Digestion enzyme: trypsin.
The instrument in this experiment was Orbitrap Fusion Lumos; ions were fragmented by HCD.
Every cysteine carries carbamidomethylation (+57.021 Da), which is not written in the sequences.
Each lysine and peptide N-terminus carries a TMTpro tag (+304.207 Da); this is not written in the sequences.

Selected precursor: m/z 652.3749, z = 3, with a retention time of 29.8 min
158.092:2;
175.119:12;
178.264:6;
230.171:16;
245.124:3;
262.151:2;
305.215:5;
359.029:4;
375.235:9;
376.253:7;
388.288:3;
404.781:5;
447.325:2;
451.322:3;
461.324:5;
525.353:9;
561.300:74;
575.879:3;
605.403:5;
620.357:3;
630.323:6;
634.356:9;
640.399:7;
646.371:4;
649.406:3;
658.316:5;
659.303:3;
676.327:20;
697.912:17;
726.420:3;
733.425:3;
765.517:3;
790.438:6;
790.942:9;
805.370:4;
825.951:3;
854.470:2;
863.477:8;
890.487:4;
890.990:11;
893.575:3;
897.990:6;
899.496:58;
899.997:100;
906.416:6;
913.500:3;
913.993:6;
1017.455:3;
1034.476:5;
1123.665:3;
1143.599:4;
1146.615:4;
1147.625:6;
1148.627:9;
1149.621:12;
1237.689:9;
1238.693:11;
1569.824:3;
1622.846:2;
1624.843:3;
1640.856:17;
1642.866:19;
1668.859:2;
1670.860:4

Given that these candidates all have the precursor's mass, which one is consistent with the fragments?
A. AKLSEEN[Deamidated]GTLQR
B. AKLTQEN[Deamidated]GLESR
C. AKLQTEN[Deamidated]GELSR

Candidate C.

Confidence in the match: high
Identified fragments:
y1: 175.12
y2: 262.15
y3: 375.24
y5: 561.30
y6: 676.33
y7: 805.37
y8: 906.42
y9: 1034.48
y11++: 790.44
b1: 376.25
b2++: 404.78
b3++: 461.32
b4++: 525.35
b5++: 575.88
b6++: 640.40
b7++: 697.91
b8++: 726.42
b9++: 790.94
y1-NH3: 158.09
y2-NH3: 245.12
y6-H2O: 658.32
y6-NH3: 659.30
y9-NH3: 1017.46
prec-H2O+++: 646.37
tag ion: 305.22